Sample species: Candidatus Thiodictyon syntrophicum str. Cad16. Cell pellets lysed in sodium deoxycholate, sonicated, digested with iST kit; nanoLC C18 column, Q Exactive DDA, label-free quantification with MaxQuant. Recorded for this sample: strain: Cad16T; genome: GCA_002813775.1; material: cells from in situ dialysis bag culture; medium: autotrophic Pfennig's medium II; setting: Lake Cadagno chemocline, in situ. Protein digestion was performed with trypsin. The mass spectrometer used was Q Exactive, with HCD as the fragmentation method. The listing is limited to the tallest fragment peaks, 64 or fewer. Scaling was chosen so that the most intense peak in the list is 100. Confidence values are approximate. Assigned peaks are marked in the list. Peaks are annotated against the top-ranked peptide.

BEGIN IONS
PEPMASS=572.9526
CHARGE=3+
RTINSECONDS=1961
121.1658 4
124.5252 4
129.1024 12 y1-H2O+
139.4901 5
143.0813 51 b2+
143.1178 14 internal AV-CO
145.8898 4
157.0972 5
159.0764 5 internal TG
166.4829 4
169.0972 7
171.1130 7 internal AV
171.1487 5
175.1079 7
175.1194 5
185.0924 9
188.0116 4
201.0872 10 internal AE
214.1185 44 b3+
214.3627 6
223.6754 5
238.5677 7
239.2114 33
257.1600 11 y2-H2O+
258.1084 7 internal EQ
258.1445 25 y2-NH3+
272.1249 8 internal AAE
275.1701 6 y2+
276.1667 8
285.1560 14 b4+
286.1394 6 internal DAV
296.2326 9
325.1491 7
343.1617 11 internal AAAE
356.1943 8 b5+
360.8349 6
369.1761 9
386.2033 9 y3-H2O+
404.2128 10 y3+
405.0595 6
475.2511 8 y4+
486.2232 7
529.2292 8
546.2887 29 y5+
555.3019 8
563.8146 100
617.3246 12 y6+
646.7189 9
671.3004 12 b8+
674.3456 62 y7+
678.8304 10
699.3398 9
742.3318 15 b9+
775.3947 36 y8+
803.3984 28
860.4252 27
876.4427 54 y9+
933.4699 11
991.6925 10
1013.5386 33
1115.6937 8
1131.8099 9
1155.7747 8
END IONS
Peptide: AAAAAEADAVTTGAAAEQK (99%)
Calculated mass: 1715.8326 Da | Precursor mass error: +2.0 ppm | Share of listed intensity explained: 52% | Bond coverage: 14 of 18 | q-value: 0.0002 | Residues the ladder does not order: E6-D8, Q18-K19